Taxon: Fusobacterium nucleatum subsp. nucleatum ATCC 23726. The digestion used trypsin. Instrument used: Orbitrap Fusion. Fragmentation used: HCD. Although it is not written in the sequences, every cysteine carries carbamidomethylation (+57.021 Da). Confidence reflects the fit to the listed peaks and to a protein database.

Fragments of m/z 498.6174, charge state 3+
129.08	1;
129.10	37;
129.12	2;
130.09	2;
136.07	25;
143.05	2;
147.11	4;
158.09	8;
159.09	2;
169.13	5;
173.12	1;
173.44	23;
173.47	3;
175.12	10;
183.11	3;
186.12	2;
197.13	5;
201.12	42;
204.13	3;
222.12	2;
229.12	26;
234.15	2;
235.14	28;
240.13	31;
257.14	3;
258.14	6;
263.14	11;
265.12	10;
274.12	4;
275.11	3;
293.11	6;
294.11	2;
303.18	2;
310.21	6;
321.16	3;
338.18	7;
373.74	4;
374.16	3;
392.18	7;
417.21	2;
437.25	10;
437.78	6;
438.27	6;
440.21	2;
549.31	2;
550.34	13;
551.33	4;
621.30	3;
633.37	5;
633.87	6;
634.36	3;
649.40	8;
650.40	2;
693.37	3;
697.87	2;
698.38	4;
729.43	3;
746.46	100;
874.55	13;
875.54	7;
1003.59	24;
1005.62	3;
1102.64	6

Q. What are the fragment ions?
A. y1 +R (175.12), y2 +Y (338.18), y3 +V (437.25), y4 +I (550.34), y5 +V (649.40), y6 +P (746.46), y6++ (373.74), y7 +K (874.55), y7++ (437.78), y8 +E (1003.59), y10++ +YV (633.37), b2 +VE (229.12), b3 +Y (392.18), y1-NH3 (158.09), y2-NH3 (321.16), y6-NH3 (729.43), a2 (201.12), int(PV-CO) (169.13), int(PV) (197.13), int(YV-CO) (235.14), int(EK-H2O) (240.13), int(EK) (258.14), int(YV) (263.14), int(EY-CO) (265.12), int(EY) (293.11), int(PVI) (310.21), immonium Y (136.07), y10++ M+1 (633.87)

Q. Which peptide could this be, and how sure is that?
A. VEYVEKPVIVYR (99%)